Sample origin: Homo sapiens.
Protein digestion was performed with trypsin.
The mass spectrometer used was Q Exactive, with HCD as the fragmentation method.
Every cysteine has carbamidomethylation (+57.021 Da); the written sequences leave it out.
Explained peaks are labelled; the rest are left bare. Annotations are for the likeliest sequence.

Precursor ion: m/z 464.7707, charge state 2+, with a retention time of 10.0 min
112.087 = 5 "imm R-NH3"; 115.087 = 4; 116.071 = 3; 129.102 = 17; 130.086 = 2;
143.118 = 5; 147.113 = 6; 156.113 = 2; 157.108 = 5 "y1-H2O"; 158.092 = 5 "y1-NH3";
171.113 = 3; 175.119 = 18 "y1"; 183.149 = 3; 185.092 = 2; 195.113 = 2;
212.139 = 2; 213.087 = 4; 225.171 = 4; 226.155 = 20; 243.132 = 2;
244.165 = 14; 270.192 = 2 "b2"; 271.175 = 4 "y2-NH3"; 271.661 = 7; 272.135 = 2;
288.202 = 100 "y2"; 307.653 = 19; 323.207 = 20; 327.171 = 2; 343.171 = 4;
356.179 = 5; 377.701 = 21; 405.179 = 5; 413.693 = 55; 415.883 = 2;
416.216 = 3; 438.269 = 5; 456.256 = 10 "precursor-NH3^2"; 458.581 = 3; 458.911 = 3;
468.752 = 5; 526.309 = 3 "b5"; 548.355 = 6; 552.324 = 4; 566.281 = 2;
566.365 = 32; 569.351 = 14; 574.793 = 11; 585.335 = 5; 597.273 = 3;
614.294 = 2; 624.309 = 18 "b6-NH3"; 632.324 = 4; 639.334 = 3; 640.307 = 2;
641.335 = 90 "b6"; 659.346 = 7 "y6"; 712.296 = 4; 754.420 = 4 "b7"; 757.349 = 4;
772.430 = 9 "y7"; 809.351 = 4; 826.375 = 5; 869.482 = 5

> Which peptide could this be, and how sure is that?
1) RIAGQDLR: secure

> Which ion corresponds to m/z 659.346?
m/z 659.346: y6, the last 6 residues (AGQDLR), charge 1+.